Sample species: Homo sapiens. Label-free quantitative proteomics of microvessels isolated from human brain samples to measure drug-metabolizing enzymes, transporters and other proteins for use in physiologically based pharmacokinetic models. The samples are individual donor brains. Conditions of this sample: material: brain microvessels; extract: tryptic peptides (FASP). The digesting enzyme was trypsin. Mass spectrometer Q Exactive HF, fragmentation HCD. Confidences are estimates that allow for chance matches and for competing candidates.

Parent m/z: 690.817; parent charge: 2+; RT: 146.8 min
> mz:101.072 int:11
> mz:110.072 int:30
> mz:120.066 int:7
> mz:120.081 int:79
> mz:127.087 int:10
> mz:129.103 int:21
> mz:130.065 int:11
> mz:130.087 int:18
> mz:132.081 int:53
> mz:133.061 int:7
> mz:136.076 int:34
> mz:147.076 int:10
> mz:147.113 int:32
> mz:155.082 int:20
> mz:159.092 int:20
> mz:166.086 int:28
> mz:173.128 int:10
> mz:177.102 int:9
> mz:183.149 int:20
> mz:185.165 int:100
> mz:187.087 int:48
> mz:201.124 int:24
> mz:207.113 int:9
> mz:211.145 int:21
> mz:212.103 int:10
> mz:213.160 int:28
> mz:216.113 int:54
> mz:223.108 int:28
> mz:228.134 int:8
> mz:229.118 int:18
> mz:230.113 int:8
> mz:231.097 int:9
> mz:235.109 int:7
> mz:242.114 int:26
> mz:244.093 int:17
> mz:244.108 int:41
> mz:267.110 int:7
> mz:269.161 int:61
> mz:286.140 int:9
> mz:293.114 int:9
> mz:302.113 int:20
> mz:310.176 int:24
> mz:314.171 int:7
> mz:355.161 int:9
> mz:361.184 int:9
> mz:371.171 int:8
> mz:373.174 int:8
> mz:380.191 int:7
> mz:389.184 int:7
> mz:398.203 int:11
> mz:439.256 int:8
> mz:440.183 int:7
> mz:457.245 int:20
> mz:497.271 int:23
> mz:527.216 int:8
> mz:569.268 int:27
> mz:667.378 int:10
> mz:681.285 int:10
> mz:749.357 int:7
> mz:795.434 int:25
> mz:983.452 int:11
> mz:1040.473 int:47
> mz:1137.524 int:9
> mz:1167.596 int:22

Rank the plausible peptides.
{"GWPGSFYEFYK": "near certain"}

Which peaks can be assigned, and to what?
120.081: immonium F, 129.103: y1-H2O, 130.087: y1-NH3, 136.076: immonium Y, 147.113: y1, 159.092: immonium W, 216.113: a2, 242.114: int(PGS), 244.108: b2, 310.176: y2, 389.184: int(PGSF), 440.183: int(FYE), 457.245: y3, 527.216: int(SFYE), 569.268: y9++, 681.285: int(PGSFYE), 749.357: y5, 983.452: y7, 1040.473: y8, 1137.524: y9

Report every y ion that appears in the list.
y1, y2, y3, y5, y7, y8 and y9.

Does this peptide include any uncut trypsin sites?
No site was missed.

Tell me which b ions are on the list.
b2.